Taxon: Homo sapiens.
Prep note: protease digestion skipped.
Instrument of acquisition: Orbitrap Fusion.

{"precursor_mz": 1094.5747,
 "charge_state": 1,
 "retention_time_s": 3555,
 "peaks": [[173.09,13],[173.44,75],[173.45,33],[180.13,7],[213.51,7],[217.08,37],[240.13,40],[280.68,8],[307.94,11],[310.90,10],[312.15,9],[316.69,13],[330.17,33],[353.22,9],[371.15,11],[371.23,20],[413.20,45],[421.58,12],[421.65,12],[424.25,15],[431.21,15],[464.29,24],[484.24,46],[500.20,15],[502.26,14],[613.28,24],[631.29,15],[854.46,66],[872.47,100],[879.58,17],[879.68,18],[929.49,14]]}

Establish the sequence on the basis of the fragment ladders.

The 1+ precursor at m/z 1094.5747 corresponds to a neutral mass of 1093.567 Da.

b fragments, read from the N-terminus, starting with one proton (1.007):
b2 217.08: +216.07 = a gap, perhaps D + T, or E + S
b3 330.17: +113.09 = L/I
b4 431.21: +101.04 = T
b5 502.26: +71.05 = A
b6 631.29: +129.03 = E
b8 872.47: +241.18 = a gap, perhaps K + L/I
b9 929.49: +57.02 = G
Difference between MH+ less water and the last b ion: 147.07 = F

That gives <gap 216.07>LTAE<gap 241.18>GF; these steps do not settle the rest. L stands for leucine or isoleucine, which have the same mass.

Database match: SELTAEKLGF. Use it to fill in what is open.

The gap of 216.07 is SE, calculated 216.075.
The gap of 241.18 is KL, calculated 241.179.
Calculated mass 1093.566 Da; observed 1093.567 Da.

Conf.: 0.99
What each peak is: {"173.09": "TA internal", "217.08": "b2", "330.17": "b3", "353.22": "EKL-H2O internal", "371.23": "EKL internal", "431.21": "b4", "464.29": "y4", "484.24": "b5-H2O", "502.26": "b5", "613.28": "b6-H2O", "631.29": "b6", "854.46": "b8-H2O", "872.47": "b8", "929.49": "b9"}